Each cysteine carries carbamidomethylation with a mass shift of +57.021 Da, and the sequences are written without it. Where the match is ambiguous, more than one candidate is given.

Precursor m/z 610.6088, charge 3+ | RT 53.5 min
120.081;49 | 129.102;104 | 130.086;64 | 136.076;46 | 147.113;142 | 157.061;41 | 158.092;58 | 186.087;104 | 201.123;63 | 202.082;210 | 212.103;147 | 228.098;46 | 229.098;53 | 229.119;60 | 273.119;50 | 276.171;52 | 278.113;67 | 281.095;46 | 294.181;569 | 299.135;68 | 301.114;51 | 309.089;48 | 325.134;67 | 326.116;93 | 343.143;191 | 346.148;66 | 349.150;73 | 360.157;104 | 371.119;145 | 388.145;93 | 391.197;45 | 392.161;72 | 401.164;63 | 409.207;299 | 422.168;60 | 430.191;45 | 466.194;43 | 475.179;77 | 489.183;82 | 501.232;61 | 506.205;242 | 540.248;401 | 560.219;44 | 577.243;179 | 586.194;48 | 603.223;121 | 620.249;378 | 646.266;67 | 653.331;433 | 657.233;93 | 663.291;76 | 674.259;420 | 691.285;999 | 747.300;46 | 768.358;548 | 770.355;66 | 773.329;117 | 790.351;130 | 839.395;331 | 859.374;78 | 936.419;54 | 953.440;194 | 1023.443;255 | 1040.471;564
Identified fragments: 147.113 (y1+ +K); 294.181 (y2+ +F); 409.207 (y3+ +D); 540.248 (y4+ +M); 653.331 (y5+ +L); 768.358 (y6+ +D); 839.395 (y7+ +A); 953.440 (y8+ +N); 1040.471 (y9+ +S); 212.103 (b2+ +NP); 343.143 (b3+ +M); 506.205 (b4+ +Y); 620.249 (b5+ +N); 691.285 (b6+ +A); 790.351 (b7+ +V); 129.102 (y1-H2O+); 130.086 (y1-NH3+); 276.171 (y2-H2O+); 391.197 (y3-H2O+); 936.419 (y8-NH3+); 1023.443 (y9-NH3+); 325.134 (b3-H2O+); 326.116 (b3-NH3+); 489.183 (b4-NH3+); 603.223 (b5-NH3+); 674.259 (b6-NH3+); 773.329 (b7-NH3+); 859.374 (b8-H2O+); 663.291 (a6+); 158.092 (internal NA-CO); 186.087 (internal NA); 201.123 (internal DL-CO); 202.082 (internal SN); 229.098 (internal PM); 229.119 (internal DL); 273.119 (internal SNA); 278.113 (internal YN); 301.114 (internal NAD); 349.150 (internal YNA); 360.157 (internal DLM); 388.145 (internal SNAD); 392.161 (internal PMY); 577.243 (internal PMYNA); 120.081 (imm F); 136.076 (imm Y)
Call: NPMYNAVSNADLMDFK
Confidence: confident, 99%
Formula: C79H120N20O26S2
Mass error: -4.3 ppm
Bond coverage: 14 of 15
From protein: Natriuretic peptides A (NPPA, P01160)
Species: Homo sapiens
Precursor neutral mass: 1828.805 Da
Residues whose order the peaks leave open: N1-P2

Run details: Organism(s): Homo sapiens. Dissociation method: HCD.